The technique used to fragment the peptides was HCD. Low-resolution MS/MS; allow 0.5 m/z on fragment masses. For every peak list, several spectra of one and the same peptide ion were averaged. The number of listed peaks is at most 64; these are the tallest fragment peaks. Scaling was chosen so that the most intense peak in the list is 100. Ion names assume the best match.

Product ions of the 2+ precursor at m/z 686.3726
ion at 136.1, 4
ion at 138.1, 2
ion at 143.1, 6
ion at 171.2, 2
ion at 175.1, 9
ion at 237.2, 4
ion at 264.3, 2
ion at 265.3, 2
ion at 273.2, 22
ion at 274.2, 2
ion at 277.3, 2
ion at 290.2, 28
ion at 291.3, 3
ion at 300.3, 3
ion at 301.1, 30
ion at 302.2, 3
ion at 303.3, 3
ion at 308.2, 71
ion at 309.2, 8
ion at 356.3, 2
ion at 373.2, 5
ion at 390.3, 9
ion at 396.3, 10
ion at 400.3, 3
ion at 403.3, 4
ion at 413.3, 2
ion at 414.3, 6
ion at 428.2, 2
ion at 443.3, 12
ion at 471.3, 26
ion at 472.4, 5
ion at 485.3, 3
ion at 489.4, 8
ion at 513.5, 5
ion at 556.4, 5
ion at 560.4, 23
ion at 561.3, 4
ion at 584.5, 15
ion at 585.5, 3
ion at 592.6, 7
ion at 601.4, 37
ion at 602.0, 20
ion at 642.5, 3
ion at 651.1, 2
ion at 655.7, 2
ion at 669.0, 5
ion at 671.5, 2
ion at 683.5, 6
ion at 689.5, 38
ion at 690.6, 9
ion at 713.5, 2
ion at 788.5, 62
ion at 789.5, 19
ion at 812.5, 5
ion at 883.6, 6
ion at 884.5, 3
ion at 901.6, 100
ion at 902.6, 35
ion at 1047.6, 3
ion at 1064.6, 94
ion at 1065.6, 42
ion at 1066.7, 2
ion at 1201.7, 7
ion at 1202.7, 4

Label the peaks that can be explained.
175.1: y_1+ +R, 303.3: y_2+ +Q, 390.3: y_3+ +S, 489.4: y_4+ +V, 560.4: y_5+ +A, 689.5: y_6+ +E, 788.5: y_7+ +V, 901.6: y_8+ +L, 1064.6: y_9+ +Y, 1201.7: y_10+ +H, 601.4: y_10++, 651.1: y_11++ +V, 171.2: b_2+ +AV, 308.2: b_3+ +H, 471.3: b_4+ +Y, 584.5: b_5+ +L, 683.5: b_6+ +V, 812.5: b_7+ +E, 373.2: y_3-NH3+, 671.5: y_6-H2O+, 1047.6: y_9-NH3+, 290.2: b_3-H2O+, 443.3: a_4+, 556.4: a_5+, 136.1: imm(Y), 561.3: y_5+ 13C, 585.5: b_5+ 13C, 690.6: y_6+ 13C, 789.5: y_7+ 13C, 902.6: y_8+ 13C, 1065.6: y_9+ 13C, 1202.7: y_10+ 13C

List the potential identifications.
AVHYLVEAVSQR
ID confidence: high, 99%
Alternative assignments: none

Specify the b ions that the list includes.
b2, b3, b4, b5, b6 and b7.

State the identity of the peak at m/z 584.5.
mz=584.5; ion=b_5+; description=the first 5 residues (AVHYL), charge 1+

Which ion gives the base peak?
Ion: y_8+. m/z: 901.6. Corresponds to the last 8 residues (LVEAVSQR), charge 1+.